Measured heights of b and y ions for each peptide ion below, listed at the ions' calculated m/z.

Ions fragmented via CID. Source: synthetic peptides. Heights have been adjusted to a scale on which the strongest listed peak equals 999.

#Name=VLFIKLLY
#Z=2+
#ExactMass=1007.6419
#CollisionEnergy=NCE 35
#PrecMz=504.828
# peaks
182.08,140 "y1"|213.16,330 "b2"|295.17,60 "y2"|360.23,90 "b3"|
398.75,100 "y6²⁺"|414.29,50 "b7²⁺"|455.29,10 "y7²⁺"|473.31,50 "b4"|
536.34,70 "y4"|649.43,150 "y5"|714.49,30 "b6"|796.50,999 "y6"|
827.58,270 "b7"|909.58,20 "y7"
//

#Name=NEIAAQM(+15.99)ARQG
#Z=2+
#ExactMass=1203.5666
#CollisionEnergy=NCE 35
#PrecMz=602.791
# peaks
204.10,100 "y2"|244.09,250 "b2"|357.18,549 "b3"|360.20,320 "y3"|
389.19,10 "y7²⁺"|424.71,20 "y8²⁺"|428.21,220 "b4"|431.24,320 "y4"|
481.25,350 "y9²⁺"|499.25,160 "b5"|501.25,200 "b9²⁺"|545.77,40 "y10²⁺"|
565.27,629 "b10²⁺"|578.27,220 "y5"|627.31,70 "b6"|706.33,400 "y6"|
774.35,230 "b7"|777.37,609 "y7"|845.38,190 "b8"|848.40,999 "y8"|
961.49,300 "y9"|1001.48,619 "b9"
//

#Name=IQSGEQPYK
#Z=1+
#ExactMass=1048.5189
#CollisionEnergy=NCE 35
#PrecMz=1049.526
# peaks
310.18,20 "y2"|329.18,10 "b3"|407.23,629 "y3"|515.25,220 "b5"|
535.29,200 "y4"|643.30,240 "b6"|721.35,230 "y6"|740.36,30 "b7"|
808.38,999 "y7"|903.42,280 "b8"|936.44,40 "y8"
//

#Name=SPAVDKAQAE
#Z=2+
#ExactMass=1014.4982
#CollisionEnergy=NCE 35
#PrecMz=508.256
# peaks
148.06,30 "y1"|185.09,130 "b2"|219.10,160 "y2"|256.13,380 "b3"|
347.16,30 "y3"|355.20,340 "b4"|399.21,30 "b8²⁺"|416.21,30 "y8²⁺"|
418.19,40 "y4"|434.73,180 "b9²⁺"|464.74,300 "y9²⁺"|470.22,100 "b5"|
546.29,50 "y5"|598.32,60 "b6"|661.32,999 "y6"|669.36,30 "b7"|
760.38,290 "y7"|797.42,330 "b8"|831.42,250 "y8"|868.45,200 "b9"
//

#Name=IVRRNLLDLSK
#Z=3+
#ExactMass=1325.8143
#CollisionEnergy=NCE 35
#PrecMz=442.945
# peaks
147.11,40 "y1"|234.14,40 "y2"|263.18,10 "b4²⁺"|320.21,20 "b5²⁺"|
347.23,230 "y3"|376.75,10 "b6²⁺"|433.29,40 "b7²⁺"|462.26,20 "y4"|
490.80,999 "b8²⁺"|525.36,20 "b4"|547.35,150 "b9²⁺"|575.34,10 "y5"|
590.86,400 "b10²⁺"
//

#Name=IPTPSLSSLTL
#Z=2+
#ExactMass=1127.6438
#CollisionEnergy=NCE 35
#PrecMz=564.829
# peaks
211.14,15 "b2"|233.15,409 "y2"|312.19,166 "b3"|346.23,61 "y3"|
409.24,363 "b4"|433.27,409 "y4"|496.28,76 "b5"|520.30,272 "y5"|
609.36,182 "b6"|633.38,76 "y6"|696.39,136 "b7"|783.42,30 "b8"|
817.47,182 "y8"|896.51,983 "b9"|997.56,999 "b10"
//

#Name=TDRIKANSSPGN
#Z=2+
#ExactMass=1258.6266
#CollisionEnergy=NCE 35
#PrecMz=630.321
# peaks
217.08,22 "b2"|287.14,912 "y3"|373.18,65 "b3"|374.17,141 "y4"|
461.20,22 "y5"|486.27,185 "b4"|487.26,54 "b9²⁺"|522.28,445 "y10²⁺"|
535.78,206 "b10²⁺"|564.29,217 "b11²⁺"|575.24,76 "y6"|614.36,434 "b5"|
646.28,43 "y7"|685.40,217 "b6"|774.37,76 "y8"|799.44,195 "b7"|
886.47,228 "b8"|887.46,141 "y9"|973.51,999 "b9"
//

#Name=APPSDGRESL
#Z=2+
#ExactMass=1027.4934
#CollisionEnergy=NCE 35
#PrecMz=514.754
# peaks
169.10,140 "b2"|219.13,10 "y2"|266.15,20 "b3"|353.18,20 "b4"|
405.69,30 "b8²⁺"|430.71,529 "y8²⁺"|449.21,110 "b9²⁺"|468.21,50 "b5"|
479.24,699 "y9²⁺"|561.30,80 "y5"|676.33,30 "y6"|763.36,50 "y7"|
860.41,999 "y8"
//